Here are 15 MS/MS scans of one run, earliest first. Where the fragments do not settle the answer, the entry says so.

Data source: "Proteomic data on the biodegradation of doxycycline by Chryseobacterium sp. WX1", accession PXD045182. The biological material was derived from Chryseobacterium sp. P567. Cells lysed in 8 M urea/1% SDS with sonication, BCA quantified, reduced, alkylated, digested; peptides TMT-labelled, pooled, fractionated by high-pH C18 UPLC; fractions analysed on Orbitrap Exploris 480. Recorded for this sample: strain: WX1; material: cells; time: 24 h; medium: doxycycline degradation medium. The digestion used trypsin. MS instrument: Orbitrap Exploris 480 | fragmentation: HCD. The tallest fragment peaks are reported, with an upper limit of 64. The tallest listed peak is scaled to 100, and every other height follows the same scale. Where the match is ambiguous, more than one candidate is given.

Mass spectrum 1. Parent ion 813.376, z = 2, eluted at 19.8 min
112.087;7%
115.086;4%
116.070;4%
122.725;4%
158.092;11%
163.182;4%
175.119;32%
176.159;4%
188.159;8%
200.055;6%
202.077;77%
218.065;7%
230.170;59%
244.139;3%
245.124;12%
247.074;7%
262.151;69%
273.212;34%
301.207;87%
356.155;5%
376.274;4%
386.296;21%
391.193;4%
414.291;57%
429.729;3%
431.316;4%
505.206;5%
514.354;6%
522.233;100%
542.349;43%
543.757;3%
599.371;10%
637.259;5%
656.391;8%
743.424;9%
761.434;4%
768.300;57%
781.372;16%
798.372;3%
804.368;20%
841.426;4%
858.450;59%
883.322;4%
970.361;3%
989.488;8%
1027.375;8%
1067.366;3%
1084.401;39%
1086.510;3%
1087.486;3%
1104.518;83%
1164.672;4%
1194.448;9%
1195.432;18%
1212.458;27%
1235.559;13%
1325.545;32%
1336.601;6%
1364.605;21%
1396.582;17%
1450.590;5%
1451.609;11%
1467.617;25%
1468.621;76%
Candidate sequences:
  [TMT6plex]-AIQGGSDMDMESR - near certain, 99%
Molecular formula: C61[13C]4H109N18[15N]O25S2; Matched intensity: 77%; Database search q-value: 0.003; Precursor neutral mass: 1624.737 Da
What each peak is:
m/z 522.233: y4
m/z 301.207: b1
m/z 1104.518: b9
m/z 262.151: y2
m/z 230.170: tag ion
m/z 858.450: b7
m/z 768.300: y6
m/z 414.291: b2
m/z 542.349: b3
m/z 1084.401: y10
m/z 273.212: a1
m/z 175.119: y1
m/z 1325.545: y12
m/z 1212.458: y11
m/z 386.296: a2
m/z 1364.605: b11
m/z 804.368: p-H2O 2+
m/z 1195.432: y11-NH3
m/z 1235.559: b10
m/z 245.124: y2-NH3
m/z 158.092: y1-NH3
m/z 599.371: b4
m/z 743.424: b6
m/z 1194.448: y11-H2O
m/z 656.391: b5
m/z 1027.375: y9
m/z 989.488: b8
m/z 112.087: immonium R-NH3
m/z 247.074: DM internal
m/z 514.354: a3
m/z 1336.601: a11
m/z 505.206: y4-NH3
m/z 637.259: y5
m/z 841.426: b7-NH3
m/z 883.322: y7
m/z 391.193: y3
m/z 1067.366: y10-NH3
m/z 244.139: y2-H2O
m/z 1086.510: b9-H2O
m/z 970.361: y8
m/z 1087.486: b9-NH3

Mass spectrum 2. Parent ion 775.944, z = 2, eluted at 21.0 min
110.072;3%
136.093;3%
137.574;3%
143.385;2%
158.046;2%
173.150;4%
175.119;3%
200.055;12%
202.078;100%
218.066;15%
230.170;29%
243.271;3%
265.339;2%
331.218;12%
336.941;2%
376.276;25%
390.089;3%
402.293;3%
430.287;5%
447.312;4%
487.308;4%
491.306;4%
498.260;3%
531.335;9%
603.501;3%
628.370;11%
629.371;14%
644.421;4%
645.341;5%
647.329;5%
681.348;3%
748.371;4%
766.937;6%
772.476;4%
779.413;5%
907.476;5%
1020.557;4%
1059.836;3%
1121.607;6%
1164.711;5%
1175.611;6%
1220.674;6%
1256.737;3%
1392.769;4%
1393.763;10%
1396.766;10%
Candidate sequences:
  [TMT6plex]-TVTLQNSSDK[TMT6plex] - very likely, 95%
Molecular formula: C60[13C]8H117N15[15N]2O23; Matched intensity: 35%; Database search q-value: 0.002; Precursor neutral mass: 1549.873 Da
What each peak is:
m/z 230.170: tag ion
m/z 376.276: y1
m/z 331.218: b1
m/z 531.335: b3
m/z 1121.607: y8
m/z 1220.674: y9
m/z 766.937: p-H2O 2+
m/z 1175.611: b9
m/z 907.476: y6
m/z 430.287: b2
m/z 779.413: y5
m/z 772.476: b5
m/z 644.421: b4
m/z 491.306: y2
m/z 1020.557: y7
m/z 402.293: a2

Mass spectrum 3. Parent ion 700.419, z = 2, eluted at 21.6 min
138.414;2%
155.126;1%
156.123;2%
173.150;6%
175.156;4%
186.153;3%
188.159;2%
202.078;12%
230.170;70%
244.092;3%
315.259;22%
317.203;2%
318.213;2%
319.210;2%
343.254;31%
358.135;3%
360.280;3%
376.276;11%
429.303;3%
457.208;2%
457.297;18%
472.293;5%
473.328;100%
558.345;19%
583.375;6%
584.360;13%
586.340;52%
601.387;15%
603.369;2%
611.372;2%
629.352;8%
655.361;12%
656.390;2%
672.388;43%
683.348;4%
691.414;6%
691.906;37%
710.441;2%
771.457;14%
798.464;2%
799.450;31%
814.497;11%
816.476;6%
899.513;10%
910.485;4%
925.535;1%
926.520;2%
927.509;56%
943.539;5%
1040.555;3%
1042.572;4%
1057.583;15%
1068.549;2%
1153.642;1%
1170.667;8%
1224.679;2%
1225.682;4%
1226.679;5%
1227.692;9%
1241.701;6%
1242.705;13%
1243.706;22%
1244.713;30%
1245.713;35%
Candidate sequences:
  [TMT6plex]-LNENVQPK[TMT6plex] - very likely, 85%
Molecular formula: C56[13C]8H108N14[15N]2O18; Matched intensity: 68%; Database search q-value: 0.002; Precursor neutral mass: 1398.823 Da
What each peak is:
m/z 473.328: y2
m/z 230.170: tag ion
m/z 927.509: b6
m/z 586.340: b3
m/z 691.906: p-NH3 2+
m/z 343.254: b1
m/z 799.450: b5
m/z 315.259: a1
m/z 558.345: a3
m/z 457.297: b2
m/z 601.387: y3
m/z 1057.583: y7
m/z 771.457: a5
m/z 584.360: y3-NH3
m/z 814.497: y5
m/z 376.276: y1
m/z 899.513: a6
m/z 691.414: p-H2O 2+
m/z 583.375: y3-H2O
m/z 943.539: y6
m/z 910.485: b6-NH3
m/z 429.303: a2
m/z 1040.555: y7-NH3
m/z 244.092: NE internal
m/z 358.135: NEN internal
m/z 457.208: NENV internal
m/z 926.520: y6-NH3
m/z 925.535: y6-H2O

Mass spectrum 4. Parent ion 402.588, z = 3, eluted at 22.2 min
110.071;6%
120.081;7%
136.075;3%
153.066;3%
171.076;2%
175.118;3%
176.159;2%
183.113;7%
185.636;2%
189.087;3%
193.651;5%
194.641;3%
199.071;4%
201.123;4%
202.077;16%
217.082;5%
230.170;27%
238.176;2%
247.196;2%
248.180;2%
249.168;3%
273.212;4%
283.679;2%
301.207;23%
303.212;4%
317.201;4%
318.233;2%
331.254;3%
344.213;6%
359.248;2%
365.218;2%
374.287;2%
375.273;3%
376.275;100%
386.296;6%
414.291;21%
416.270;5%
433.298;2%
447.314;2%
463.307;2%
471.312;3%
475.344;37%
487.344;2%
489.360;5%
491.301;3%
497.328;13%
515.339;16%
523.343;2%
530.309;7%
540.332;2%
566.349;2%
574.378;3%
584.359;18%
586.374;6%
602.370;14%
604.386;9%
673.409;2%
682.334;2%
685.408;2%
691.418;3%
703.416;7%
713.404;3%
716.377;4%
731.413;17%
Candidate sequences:
  [TMT6plex]-AITSEVK[TMT6plex] - very likely, 90%
Molecular formula: C48[13C]8H98N10[15N]2O16; Matched intensity: 72%; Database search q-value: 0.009; Precursor neutral mass: 1204.742 Da
What each peak is:
m/z 376.275: y1
m/z 475.344: y2
m/z 230.170: tag ion
m/z 301.207: b1
m/z 414.291: b2
m/z 584.359: b4-H2O
m/z 731.413: b5
m/z 515.339: b3
m/z 602.370: b4
m/z 497.328: b3-H2O
m/z 604.386: y3
m/z 703.416: a5
m/z 586.374: y3-H2O
m/z 386.296: a2
m/z 217.082: SE internal
m/z 273.212: a1
m/z 199.071: SE-H2O internal
m/z 713.404: b5-H2O
m/z 189.087: TS internal
m/z 574.378: a4
m/z 691.418: y4
m/z 238.176: y2 2+
m/z 359.248: y1-NH3
m/z 487.344: a3
m/z 673.409: y4-H2O
m/z 171.076: TS-H2O internal

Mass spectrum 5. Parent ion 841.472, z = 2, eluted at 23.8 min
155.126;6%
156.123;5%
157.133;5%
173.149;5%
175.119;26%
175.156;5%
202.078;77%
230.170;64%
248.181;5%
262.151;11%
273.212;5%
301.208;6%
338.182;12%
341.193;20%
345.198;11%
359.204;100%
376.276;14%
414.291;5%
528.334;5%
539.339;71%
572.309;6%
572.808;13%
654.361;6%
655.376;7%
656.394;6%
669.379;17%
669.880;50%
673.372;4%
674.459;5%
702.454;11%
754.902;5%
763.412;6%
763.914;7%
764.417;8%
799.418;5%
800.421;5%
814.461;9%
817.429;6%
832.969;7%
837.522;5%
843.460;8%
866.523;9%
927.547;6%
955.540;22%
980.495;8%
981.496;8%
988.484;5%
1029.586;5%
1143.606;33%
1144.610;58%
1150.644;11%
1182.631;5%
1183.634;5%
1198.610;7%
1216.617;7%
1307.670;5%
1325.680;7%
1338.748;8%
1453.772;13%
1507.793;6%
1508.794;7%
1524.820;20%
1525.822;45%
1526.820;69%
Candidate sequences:
  [TMT6plex]-DK[TMT6plex]YYDYK[TMT6plex] - very likely, 95%
Molecular formula: C71[13C]12H123N12[15N]3O21; Matched intensity: 27%; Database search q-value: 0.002; Precursor neutral mass: 1680.929 Da
What each peak is:
m/z 539.339: y2
m/z 230.170: tag ion
m/z 1143.606: b5
m/z 669.379: y6 2+
m/z 376.276: y1
m/z 702.454: b2
m/z 345.198: b1
m/z 981.496: y5 M+1
m/z 980.495: y5
m/z 832.969: p-NH3 2+
m/z 817.429: y4
m/z 654.361: y3
m/z 572.309: b5 2+
m/z 837.522: a3
m/z 674.459: a2
m/z 799.418: y4-H2O

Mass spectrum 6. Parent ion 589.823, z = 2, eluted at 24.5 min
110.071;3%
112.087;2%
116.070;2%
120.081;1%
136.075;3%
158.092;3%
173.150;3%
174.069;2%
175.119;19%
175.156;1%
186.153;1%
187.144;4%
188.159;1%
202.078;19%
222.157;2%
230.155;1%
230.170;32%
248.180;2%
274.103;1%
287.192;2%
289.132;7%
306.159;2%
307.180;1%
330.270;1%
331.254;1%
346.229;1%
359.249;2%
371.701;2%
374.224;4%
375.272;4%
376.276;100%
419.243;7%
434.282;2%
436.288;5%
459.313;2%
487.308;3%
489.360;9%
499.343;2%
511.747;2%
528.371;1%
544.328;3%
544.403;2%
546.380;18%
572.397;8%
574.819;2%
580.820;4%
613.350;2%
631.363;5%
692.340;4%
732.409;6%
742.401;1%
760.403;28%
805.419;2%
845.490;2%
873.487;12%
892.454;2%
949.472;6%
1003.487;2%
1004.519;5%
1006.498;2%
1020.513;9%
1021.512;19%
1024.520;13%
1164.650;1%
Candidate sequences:
  [TMT6plex]-GSIGSEIMR - near certain, 98%
Molecular formula: C46[13C]4H88N13[15N]O16S; Matched intensity: 38%; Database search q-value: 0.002; Precursor neutral mass: 1177.631 Da
What each peak is:
m/z 230.170: tag ion
m/z 760.403: b6
m/z 175.119: y1
m/z 873.487: b7
m/z 419.243: y3
m/z 289.132: y2-NH3
m/z 732.409: a6
m/z 631.363: b5
m/z 1004.519: b8
m/z 580.820: p-H2O 2+
m/z 374.224: b2
m/z 692.340: y6
m/z 158.092: y1-NH3
m/z 544.328: b4
m/z 487.308: b3
m/z 892.454: y8
m/z 613.350: b5-H2O
m/z 287.192: b1
m/z 112.087: immonium R-NH3
m/z 805.419: y7
m/z 306.159: y2
m/z 459.313: a3
m/z 845.490: a7
m/z 346.229: a2
m/z 274.103: GSE internal

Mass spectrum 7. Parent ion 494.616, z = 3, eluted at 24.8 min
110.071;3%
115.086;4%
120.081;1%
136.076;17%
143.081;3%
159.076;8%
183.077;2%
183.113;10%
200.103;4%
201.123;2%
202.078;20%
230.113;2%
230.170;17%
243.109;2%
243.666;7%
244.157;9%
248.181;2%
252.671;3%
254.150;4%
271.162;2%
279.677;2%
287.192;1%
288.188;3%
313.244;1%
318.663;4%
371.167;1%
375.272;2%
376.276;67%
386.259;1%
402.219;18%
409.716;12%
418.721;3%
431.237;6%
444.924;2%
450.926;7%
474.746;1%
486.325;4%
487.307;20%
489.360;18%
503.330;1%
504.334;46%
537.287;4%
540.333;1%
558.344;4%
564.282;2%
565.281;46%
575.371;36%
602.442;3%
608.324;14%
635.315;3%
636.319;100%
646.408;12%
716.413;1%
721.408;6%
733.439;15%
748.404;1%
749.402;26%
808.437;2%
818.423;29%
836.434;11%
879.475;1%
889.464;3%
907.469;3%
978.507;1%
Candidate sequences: none found
Precursor neutral mass: 1480.826 Da

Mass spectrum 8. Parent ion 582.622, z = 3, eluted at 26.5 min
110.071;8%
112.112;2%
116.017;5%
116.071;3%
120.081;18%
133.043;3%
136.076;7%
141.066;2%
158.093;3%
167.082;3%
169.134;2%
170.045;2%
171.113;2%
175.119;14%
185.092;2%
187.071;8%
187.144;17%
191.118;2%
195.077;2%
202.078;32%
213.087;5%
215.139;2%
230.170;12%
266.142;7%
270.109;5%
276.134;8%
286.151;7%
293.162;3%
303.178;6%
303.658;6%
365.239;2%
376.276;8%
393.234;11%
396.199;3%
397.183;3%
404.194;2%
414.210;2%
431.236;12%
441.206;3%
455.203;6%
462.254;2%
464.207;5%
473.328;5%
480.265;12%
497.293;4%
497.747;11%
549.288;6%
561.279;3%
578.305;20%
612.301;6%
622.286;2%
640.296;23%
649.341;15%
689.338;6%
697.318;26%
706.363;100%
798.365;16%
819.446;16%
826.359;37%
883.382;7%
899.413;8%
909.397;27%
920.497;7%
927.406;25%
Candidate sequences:
  [TMT6plex]-YSC[Carbamidomethyl]GETIGAFQQR - near certain, 99%
Molecular formula: C72[13C]4H117N20[15N]O24S; Matched intensity: 76%; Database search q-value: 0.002; Precursor neutral mass: 1744.844 Da
What each peak is:
m/z 706.363: y6
m/z 826.359: b5
m/z 909.397: b6-H2O
m/z 697.318: b4
m/z 927.406: b6
m/z 640.296: b3
m/z 578.305: y4
m/z 120.081: immonium F
m/z 187.144: TI-CO internal
m/z 819.446: y7
m/z 798.365: a5
m/z 649.341: y5
m/z 175.119: y1
m/z 480.265: b2
m/z 431.236: y3
m/z 230.170: tag ion
m/z 393.234: b1
m/z 899.413: a6
m/z 187.071: GE internal
m/z 276.134: FQ internal
m/z 920.497: y8
m/z 286.151: y2-NH3
m/z 136.076: immonium Y
m/z 303.178: y2
m/z 689.338: y6-NH3
m/z 612.301: a3
m/z 158.093: y1-NH3
m/z 133.043: immonium C(cam)
m/z 561.279: y4-NH3
m/z 414.210: y3-NH3
m/z 404.194: FQQ internal
m/z 365.239: a1
m/z 462.254: b2-H2O
m/z 622.286: b3-H2O
m/z 171.113: IG internal
m/z 215.139: TI internal

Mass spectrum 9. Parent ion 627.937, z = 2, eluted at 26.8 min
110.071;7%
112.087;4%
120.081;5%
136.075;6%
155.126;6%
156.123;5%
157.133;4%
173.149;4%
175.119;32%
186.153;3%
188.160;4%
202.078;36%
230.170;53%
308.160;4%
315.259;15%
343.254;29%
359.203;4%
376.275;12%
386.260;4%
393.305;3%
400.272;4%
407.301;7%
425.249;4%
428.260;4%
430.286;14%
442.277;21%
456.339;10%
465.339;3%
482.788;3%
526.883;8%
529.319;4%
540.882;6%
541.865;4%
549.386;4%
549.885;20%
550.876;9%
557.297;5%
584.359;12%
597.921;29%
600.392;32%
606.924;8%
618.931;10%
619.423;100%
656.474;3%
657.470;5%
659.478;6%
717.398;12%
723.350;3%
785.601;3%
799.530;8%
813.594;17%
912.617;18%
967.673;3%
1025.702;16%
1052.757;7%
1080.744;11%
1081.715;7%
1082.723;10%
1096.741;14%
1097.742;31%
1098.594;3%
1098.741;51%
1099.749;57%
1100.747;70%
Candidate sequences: none found
Precursor neutral mass: 1253.859 Da

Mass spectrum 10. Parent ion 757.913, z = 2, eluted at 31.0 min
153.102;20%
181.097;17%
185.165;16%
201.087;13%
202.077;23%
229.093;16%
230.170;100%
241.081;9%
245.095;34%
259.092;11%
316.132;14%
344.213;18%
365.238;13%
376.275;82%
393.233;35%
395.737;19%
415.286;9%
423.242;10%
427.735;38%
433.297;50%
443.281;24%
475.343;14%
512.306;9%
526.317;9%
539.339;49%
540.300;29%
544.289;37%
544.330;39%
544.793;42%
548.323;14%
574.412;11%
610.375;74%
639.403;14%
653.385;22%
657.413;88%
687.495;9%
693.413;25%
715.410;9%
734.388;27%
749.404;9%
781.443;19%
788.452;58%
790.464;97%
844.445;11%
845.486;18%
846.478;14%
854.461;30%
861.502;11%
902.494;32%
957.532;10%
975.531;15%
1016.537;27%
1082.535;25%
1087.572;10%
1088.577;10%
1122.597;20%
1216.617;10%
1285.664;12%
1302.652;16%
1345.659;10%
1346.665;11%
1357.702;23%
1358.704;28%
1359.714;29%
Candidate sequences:
  [TMT6plex]-YFLQGEDGK[TMT6plex] - very likely, 90%
Molecular formula: C64[13C]8H109N13[15N]2O20; Matched intensity: 29%; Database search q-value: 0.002; Precursor neutral mass: 1513.811 Da
What each peak is:
m/z 230.170: tag ion
m/z 376.275: y1
m/z 433.297: y2
m/z 393.233: b1
m/z 540.300: b2
m/z 734.388: y5
m/z 1082.535: b7
m/z 653.385: b3
m/z 1122.597: y8
m/z 781.443: b4
m/z 975.531: y7
m/z 548.323: y3
m/z 365.238: a1
m/z 512.306: a2
m/z 415.286: y2-H2O
m/z 749.404: p-NH3 2+
Looks chimeric with: [TMT6plex]-NVTLMGGNAEEAPM[Oxidation]AYK[TMT6plex]/3 at m/z 757.39, with b2 443.281, y2 539.339, b3 544.330, y3 610.375, b4 657.413, b5 788.452, y5 854.461, b7 902.494, b8 1016.537, b9 1087.572, b10 1216.617, b11 1345.659

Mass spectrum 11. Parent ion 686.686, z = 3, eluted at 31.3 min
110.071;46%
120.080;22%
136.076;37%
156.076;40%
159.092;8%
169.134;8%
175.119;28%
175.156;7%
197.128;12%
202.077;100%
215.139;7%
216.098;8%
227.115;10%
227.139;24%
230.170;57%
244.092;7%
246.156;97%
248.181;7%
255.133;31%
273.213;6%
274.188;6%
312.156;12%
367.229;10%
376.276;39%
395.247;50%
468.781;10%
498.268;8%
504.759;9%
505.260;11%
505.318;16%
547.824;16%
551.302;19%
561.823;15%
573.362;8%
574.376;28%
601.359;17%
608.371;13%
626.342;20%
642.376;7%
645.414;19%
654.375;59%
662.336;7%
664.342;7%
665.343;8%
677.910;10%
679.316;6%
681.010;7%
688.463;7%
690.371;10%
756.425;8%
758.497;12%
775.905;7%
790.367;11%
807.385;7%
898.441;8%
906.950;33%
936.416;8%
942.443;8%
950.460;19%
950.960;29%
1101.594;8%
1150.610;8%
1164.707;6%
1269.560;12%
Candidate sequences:
  [TMT6plex]-SK[TMT6plex]DFWEQNGFDAR - very likely, 95%
Molecular formula: C87[13C]8H138N22[15N]2O27; Matched intensity: 33%; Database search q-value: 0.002; Precursor neutral mass: 2057.036 Da
What each peak is:
m/z 246.156: y2
m/z 230.170: tag ion
m/z 395.247: b3 2+
m/z 906.950: b11 2+
m/z 175.119: y1
m/z 120.080: immonium F
m/z 626.342: b6 2+
m/z 561.823: b5 2+
m/z 1269.560: y10
m/z 690.371: b7 2+
m/z 468.781: b4 2+
m/z 936.416: y8
m/z 159.092: immonium W
m/z 898.441: b11-NH3 2+
m/z 775.905: b9 2+
m/z 681.010: p-NH3 3+
m/z 679.316: y6

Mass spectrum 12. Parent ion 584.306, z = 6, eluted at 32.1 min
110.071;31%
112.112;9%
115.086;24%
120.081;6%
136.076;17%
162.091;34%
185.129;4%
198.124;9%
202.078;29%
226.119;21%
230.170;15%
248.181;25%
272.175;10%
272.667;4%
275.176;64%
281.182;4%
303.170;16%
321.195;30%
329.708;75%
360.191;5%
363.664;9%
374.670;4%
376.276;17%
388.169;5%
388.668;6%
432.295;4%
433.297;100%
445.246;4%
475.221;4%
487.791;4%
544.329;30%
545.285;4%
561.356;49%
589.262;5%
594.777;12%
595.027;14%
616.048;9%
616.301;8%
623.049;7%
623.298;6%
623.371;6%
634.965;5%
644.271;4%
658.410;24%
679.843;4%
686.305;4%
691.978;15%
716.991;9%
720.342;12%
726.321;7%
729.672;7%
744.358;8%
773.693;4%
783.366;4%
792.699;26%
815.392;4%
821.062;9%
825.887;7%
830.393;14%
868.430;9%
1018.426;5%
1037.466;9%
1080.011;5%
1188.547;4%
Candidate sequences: unknown
Precursor neutral mass: 3499.792 Da

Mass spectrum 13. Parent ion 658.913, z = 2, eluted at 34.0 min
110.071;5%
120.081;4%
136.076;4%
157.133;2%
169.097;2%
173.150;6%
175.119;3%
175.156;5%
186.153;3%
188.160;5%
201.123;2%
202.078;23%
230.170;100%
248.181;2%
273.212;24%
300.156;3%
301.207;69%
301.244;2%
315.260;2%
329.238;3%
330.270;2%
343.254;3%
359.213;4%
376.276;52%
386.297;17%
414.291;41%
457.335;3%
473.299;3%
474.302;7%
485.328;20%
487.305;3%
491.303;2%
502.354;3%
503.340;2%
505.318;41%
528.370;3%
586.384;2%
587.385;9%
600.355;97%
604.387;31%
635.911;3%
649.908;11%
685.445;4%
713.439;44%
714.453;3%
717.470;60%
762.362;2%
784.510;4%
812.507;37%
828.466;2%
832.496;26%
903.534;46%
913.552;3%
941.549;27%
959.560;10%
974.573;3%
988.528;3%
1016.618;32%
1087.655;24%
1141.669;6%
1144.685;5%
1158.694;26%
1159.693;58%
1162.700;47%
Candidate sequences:
  [TMT6plex]-AIADLVEK[TMT6plex] - near certain, 98%
Molecular formula: C54[13C]8H107N11[15N]2O17; Matched intensity: 72%; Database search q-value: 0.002; Precursor neutral mass: 1315.811 Da
What each peak is:
m/z 230.170: tag ion
m/z 600.355: b4
m/z 301.207: b1
m/z 717.470: y4
m/z 376.276: y1
m/z 903.534: y6
m/z 713.439: b5
m/z 414.291: b2
m/z 505.318: y2
m/z 812.507: b6
m/z 1016.618: y7
m/z 604.387: y3
m/z 941.549: b7
m/z 832.496: y5
m/z 273.212: a1
m/z 485.328: b3
m/z 386.297: a2
m/z 649.908: p-H2O 2+
m/z 685.445: a5
m/z 784.510: a6
m/z 300.156: IAD internal
m/z 913.552: a7
m/z 487.305: y2-H2O
m/z 457.335: a3

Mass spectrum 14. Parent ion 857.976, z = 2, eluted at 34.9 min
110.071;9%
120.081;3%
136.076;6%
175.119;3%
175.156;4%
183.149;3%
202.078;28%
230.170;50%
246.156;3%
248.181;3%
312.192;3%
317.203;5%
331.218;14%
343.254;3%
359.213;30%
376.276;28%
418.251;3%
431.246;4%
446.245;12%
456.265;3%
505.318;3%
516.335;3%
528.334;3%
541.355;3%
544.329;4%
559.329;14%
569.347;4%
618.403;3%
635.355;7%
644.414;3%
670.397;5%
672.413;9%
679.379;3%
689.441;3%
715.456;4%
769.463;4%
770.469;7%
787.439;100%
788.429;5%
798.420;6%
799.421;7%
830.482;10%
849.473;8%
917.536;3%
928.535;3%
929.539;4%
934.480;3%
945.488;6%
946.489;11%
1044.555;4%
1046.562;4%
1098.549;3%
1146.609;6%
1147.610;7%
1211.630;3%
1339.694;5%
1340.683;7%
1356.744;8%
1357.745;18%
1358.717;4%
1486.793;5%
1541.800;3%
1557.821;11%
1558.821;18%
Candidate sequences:
  [TMT6plex]-SNIQDFYLEK[TMT6plex] - very likely, 90%
Molecular formula: C73[13C]8H125N15[15N]2O23; Matched intensity: 20%; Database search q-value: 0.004; Precursor neutral mass: 1713.937 Da
What each peak is:
m/z 230.170: tag ion
m/z 376.276: y1
m/z 136.076: immonium Y
m/z 317.203: b1
m/z 431.246: b2
m/z 544.329: b3
m/z 505.318: y2
m/z 618.403: y3
m/z 516.335: a3
m/z 120.081: immonium F
m/z 934.480: b6
m/z 928.535: y5

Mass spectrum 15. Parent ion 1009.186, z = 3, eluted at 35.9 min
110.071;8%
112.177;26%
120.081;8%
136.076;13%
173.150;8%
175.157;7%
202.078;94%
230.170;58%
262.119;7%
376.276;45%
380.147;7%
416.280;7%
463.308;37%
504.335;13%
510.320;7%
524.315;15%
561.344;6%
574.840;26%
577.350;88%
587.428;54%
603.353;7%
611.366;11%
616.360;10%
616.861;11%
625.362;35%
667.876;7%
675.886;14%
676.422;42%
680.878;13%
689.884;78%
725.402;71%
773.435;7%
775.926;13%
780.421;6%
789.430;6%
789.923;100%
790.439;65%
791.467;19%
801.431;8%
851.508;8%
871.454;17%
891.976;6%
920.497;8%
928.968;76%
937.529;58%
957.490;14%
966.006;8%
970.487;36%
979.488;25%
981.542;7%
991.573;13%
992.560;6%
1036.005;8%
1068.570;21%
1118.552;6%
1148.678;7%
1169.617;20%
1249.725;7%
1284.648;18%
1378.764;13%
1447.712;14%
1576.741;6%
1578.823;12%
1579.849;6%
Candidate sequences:
  [TMT6plex]-K[TMT6plex]PFSETTEAEYDTMFNVNSK[TMT6plex] - toss-up, 50%
  [TMT6plex]-K[TMT6plex]PFTDTTEAEYDTMFNVNSK[TMT6plex] - toss-up, 50%
Precursor neutral mass: 3024.536 Da
What each peak is under the best match:
m/z 789.923: b10 2+
m/z 577.350: y3
m/z 689.884: b8 2+
m/z 928.968: b12 2+
m/z 725.402: b9 2+
m/z 937.529: y6
m/z 230.170: tag ion
m/z 587.428: b1
m/z 376.276: y1
m/z 676.422: y4
m/z 463.308: y2
m/z 970.487: b13-H2O 2+
m/z 625.362: b7 2+
m/z 574.840: b6 2+
m/z 979.488: b13 2+
m/z 1068.570: y7
m/z 1169.617: y8
m/z 1284.648: y9
m/z 871.454: b11 2+
m/z 524.315: b5 2+
m/z 1447.712: y10
m/z 1378.764: b8
m/z 136.076: immonium Y
m/z 680.878: b8-H2O 2+
m/z 616.861: b7-H2O 2+ M+1
m/z 616.360: b7-H2O 2+
m/z 920.497: y6-NH3
m/z 120.081: immonium F
m/z 1036.005: b14-H2O 2+
m/z 773.435: y5-NH3
m/z 262.119: FN internal
m/z 1249.725: b7
m/z 416.280: b3 2+
m/z 380.147: YDT internal
m/z 1148.678: b6
m/z 1118.552: b15 2+
m/z 1576.741: y11